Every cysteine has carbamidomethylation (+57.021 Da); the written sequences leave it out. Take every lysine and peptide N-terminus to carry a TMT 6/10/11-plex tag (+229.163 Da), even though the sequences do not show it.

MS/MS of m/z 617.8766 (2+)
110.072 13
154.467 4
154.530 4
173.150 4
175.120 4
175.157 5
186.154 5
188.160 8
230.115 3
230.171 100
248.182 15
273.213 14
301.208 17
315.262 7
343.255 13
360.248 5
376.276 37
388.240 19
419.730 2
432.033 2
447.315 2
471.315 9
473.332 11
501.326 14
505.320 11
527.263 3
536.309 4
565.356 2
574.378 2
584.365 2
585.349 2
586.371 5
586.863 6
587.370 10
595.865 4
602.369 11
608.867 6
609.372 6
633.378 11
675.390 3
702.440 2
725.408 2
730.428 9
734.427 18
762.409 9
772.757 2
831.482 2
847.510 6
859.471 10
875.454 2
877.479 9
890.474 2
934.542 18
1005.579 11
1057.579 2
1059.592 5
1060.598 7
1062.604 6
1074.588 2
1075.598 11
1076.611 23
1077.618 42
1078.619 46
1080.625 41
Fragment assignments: 376.28 y1, 505.32 y2, 633.38 y3, 734.43 y4, 847.51 y5, 934.54 y6, 301.21 b1, 388.24 b2, 501.33 b3, 602.37 b4, 730.43 b5, 859.47 b6, 584.37 b4-H2O, 273.21 a1, 360.25 a2, 473.33 a3, 574.38 a4, 702.44 a5, 831.48 a6, 608.87 p-H2O^2, 230.17 whole tag, 609.37 p-H2O^2+i
Proposed peptide: ASLTQEK
Certainty: 99%
Next best: none
PTMs: only the fixed ones | Elemental formula: C48[13C]8H97N11[15N]2O17 | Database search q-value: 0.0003 | Taxon: Homo sapiens | Measured neutral mass: 1233.739 Da | Residues whose order the peaks leave open: none

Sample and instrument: The sample is from Homo sapiens. Sample details: run type: fraction series; material: synovial tissue; mixed groups: rheumatoid arthritis pools and osteoarthritis pools; extract: high pH reversed-phase peptide fraction. Proteins were cut into peptides with trypsin. MS/MS on Q Exactive, fragmentation by HCD.